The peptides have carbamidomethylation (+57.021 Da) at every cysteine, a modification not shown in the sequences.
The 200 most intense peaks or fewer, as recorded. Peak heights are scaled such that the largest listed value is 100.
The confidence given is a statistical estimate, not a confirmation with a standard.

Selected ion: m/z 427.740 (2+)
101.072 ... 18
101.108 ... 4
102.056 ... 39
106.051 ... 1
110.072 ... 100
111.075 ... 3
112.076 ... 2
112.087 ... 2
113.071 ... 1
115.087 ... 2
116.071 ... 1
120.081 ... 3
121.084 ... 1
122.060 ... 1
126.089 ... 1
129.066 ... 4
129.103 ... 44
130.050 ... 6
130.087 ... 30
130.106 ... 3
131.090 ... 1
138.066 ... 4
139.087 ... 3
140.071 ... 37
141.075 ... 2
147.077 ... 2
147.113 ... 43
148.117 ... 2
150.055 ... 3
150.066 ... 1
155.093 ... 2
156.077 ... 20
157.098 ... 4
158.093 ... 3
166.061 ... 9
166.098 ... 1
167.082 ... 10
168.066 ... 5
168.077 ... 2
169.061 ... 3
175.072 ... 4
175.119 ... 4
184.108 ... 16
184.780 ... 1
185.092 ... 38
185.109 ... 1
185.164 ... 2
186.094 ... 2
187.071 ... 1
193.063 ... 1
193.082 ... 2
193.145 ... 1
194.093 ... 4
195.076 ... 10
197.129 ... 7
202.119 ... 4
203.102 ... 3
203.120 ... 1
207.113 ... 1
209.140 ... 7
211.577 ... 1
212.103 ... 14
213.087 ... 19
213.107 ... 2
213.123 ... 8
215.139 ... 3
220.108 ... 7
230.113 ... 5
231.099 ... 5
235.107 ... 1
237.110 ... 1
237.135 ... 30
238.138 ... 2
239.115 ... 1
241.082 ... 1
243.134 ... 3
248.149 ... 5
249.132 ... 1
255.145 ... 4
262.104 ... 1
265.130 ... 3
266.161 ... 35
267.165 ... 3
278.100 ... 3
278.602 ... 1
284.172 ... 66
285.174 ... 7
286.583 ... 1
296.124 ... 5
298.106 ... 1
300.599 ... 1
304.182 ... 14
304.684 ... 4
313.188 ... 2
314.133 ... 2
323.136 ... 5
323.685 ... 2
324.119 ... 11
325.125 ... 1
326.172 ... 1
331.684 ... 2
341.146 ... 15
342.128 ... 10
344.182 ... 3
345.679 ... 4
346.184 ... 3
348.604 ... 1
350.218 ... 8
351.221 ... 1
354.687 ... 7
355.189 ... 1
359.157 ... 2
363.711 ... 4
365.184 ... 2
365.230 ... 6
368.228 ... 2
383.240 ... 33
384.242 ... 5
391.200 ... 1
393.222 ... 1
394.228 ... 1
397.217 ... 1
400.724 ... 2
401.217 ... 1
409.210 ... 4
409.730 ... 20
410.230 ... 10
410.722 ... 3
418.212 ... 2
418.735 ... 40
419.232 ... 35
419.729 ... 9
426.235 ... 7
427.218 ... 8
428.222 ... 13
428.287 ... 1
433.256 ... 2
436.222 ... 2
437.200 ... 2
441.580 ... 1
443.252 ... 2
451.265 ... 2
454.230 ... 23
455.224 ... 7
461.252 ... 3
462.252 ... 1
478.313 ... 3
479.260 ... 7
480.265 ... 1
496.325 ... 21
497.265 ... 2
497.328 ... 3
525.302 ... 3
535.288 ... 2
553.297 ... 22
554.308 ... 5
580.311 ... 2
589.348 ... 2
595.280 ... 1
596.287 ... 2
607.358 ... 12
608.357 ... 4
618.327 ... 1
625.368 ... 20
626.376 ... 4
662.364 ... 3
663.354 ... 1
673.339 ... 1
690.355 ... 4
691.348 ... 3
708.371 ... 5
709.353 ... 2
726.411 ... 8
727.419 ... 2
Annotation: 147.113 is y(1) +K | 284.172 is y(2) +H | 383.240 is y(3) +V | 496.325 is y(4) +I | 625.368 is y(5) +E | 313.188 is y(5)(2+) | 726.411 is y(6) +T | 363.711 is y(6)(2+) | 230.113 is b(2) +QT | 359.157 is b(3) +E | 708.371 is b(6) +IVH | 354.687 is b(6)(2+) | 129.103 is y(1)-H2O | 130.087 is y(1)-NH3 | 266.161 is y(2)-H2O | 365.230 is y(3)-H2O | 478.313 is y(4)-H2O | 607.358 is y(5)-H2O | 304.182 is y(5)-H2O(2+) | 212.103 is b(2)-H2O | 213.087 is b(2)-NH3 | 341.146 is b(3)-H2O | 342.128 is b(3)-NH3 | 454.230 is b(4)-H2O | 553.297 is b(5)-H2O | 690.355 is b(6)-H2O | 691.348 is b(6)-NH3 | 345.679 is b(6)-H2O(2+) | 101.072 is a(1) | 202.119 is a(2) | 418.735 is parent-H2O(2+) | 419.232 is parent-NH3(2+) | 203.102 is internal-TE-CO | 209.140 is internal-VH-CO | 215.139 is internal-EI-CO | 231.099 is internal-TE | 237.135 is internal-VH | 243.134 is internal-EI | 326.172 is internal-TEI-H2O | 344.182 is internal-TEI | 350.218 is internal-IVH | 443.252 is internal-TEIV | 479.260 is internal-EIVH | 101.108 is imm. K | 102.056 is imm. E | 110.072 is imm. H | 111.075 is imm. H M+1 | 130.106 is y(1)-H2O M+1 | 131.090 is y(1)-NH3 M+1 | 148.117 is y(1) M+1 | 213.107 is b(2)-H2O M+1 | 238.138 is internal-VH M+1 | 267.165 is y(2)-H2O M+1 | 285.174 is y(2) M+1 | 304.684 is y(5)-H2O(2+) M+1 | 346.184 is b(6)-H2O(2+) M+1 | 351.221 is internal-IVH M+1 | 355.189 is b(6)(2+) M+1 | 384.242 is y(3) M+1 | 419.729 is parent-NH3(2+) M+1 | 480.265 is internal-EIVH M+1 | 497.328 is y(4) M+1 | 608.357 is y(5)-H2O M+1 | 626.376 is y(5) M+1 | 727.419 is y(6) M+1
Likeliest peptide: QTEIVHK - 0.99
Modifications: none | Molecular formula: C37H63N11O12 | Intensity explained: 66% | Cleavages seen: 6 of 6 | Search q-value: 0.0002 | Precursor neutral mass: 853.465 Da

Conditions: Proteins were cut into peptides with trypsin. Instrument used: Q Exactive HF. Fragmentation used: HCD.